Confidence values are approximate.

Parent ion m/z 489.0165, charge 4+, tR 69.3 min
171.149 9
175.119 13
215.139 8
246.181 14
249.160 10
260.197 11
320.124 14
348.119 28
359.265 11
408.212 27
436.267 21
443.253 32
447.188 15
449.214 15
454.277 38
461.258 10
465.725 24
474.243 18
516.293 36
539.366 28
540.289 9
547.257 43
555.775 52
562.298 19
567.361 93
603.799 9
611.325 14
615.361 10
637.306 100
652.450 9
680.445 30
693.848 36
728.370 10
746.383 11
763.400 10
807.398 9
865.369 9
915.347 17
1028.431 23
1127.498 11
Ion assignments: 175.119 is b3-H2O^2; 246.181 is y2; 359.265 is y3; 408.212 is y7-NH3^2; 436.267 is b4-H2O; 454.277 is b4; 465.725 is y8-NH3^2; 474.243 is y8^2; 539.366 is a5; 547.257 is y9-NH3^2; 555.775 is y9^2; 567.361 is b5; 637.306 is y10^2; 652.450 is a6; 680.445 is b6; 693.848 is y11^2
Potential peptides:
1) RPLSLLYYDRDSN(deam)IVK (prob. 85%)
PTMs: deamidation on N13
Monoisotopic mass: 1952.0367 Da
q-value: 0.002
Protein match: Inhibin beta C chain (INHBC, P55103)
Precursor neutral mass: 1952.037 Da

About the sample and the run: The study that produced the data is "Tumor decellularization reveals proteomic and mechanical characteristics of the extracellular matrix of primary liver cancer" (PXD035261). Origin (species): Homo sapiens. Digestion protease: trypsin. Spectra were acquired by HCD fragmentation; the instrument was Orbitrap Fusion Lumos.